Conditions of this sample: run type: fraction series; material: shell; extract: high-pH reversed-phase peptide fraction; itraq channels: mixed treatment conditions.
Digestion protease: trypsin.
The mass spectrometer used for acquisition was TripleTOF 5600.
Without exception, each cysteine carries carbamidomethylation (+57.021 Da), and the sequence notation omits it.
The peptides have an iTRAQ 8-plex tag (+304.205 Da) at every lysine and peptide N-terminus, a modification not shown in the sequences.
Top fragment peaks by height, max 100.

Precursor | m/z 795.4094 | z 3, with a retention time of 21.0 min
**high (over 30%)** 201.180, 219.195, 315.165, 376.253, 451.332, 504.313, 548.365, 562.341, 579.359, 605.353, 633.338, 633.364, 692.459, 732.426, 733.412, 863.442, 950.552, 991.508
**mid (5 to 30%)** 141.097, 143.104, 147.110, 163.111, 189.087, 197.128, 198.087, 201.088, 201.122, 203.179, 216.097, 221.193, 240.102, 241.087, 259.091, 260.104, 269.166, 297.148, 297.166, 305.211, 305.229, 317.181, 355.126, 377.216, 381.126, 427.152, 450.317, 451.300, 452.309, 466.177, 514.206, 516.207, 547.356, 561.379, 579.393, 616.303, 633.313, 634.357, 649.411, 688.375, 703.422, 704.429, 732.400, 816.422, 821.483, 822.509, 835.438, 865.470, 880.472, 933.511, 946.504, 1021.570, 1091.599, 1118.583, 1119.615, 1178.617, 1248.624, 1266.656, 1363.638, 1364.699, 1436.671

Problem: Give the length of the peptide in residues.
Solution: The peptide is 15 residues long.

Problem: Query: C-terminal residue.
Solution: Lysine (K)

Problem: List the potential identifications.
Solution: AQEVMQQEDAEELQK, 99%

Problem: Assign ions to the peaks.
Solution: [(305.211, "whole tag"), (376.253, "b1"), (504.313, "b2"), (562.341, "y2-NH3"), (605.353, "a3"), (633.338, "b3"), (692.459, "y3"), (704.429, "a4"), (732.426, "b4"), (933.511, "y5-NH3"), (950.552, "y5"), (991.508, "b6"), (1021.570, "y6"), (1118.583, "y7-H2O"), (1248.624, "b8"), (1363.638, "b9")]

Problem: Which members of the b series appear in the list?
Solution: b1, b2, b3, b4, b6, b8 and b9.

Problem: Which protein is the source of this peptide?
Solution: signal-recognition-particle GTPase (Ahy_A06g028200, A0A445CQI5), residues 435 to 449; it is shared, with other genes numbering 1.

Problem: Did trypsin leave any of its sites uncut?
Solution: Missed sites: 0.